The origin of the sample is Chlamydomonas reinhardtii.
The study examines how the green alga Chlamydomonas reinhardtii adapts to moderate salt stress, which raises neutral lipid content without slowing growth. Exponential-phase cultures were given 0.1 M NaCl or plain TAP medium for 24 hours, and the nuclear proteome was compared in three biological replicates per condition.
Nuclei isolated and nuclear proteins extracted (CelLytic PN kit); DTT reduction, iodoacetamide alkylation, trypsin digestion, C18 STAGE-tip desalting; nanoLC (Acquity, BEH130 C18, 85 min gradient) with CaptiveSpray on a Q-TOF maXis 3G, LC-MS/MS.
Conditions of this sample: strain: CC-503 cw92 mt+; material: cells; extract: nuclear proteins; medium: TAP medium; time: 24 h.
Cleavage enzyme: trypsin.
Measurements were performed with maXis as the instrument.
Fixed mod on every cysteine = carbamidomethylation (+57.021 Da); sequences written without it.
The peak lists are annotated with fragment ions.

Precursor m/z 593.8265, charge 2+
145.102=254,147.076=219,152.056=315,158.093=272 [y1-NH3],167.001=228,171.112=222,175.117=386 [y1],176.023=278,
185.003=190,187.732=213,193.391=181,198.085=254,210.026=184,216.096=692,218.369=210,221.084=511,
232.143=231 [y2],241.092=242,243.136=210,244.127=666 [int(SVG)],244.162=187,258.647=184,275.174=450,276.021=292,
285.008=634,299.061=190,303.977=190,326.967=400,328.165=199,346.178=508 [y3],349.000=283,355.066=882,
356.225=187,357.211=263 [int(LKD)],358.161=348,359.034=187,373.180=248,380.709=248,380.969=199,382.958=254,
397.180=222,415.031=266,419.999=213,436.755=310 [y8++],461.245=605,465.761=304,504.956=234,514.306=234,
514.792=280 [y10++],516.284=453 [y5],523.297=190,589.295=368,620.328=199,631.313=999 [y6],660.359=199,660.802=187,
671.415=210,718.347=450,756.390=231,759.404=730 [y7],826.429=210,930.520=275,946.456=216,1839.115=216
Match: ASVGLKDAVNGR (prob. 0.70); alternatively ASGVLKDAVNGR (prob. 0.30)
The order of two neighbouring residues is in doubt.
Neutral mass: 1185.638 Da